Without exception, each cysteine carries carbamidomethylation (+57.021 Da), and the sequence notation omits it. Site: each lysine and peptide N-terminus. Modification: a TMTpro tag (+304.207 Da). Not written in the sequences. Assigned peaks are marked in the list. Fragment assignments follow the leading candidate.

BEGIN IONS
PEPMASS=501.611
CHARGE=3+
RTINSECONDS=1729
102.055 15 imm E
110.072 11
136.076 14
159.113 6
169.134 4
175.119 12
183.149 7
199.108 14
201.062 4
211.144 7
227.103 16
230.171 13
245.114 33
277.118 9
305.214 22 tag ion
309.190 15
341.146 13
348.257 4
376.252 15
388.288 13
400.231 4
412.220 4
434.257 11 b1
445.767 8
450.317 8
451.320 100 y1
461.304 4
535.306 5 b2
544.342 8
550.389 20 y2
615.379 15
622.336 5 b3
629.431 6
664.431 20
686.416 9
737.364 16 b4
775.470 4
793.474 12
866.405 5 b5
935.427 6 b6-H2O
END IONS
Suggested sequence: ETSDESVK
Certainty: very high, 99%
Formula: C51[13C]14H109N11[15N]4O24
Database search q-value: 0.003
Precursor neutral mass: 1501.811 Da

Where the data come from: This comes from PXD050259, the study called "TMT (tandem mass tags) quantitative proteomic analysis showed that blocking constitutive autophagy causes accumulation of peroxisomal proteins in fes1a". Taxonomy: Arabidopsis thaliana. Conditions of this sample: material: seedlings; medium: MS solid medium. Protein cleavage by trypsin. The measurements used Q Exactive HF as the mass spectrometer and HCD for fragmentation.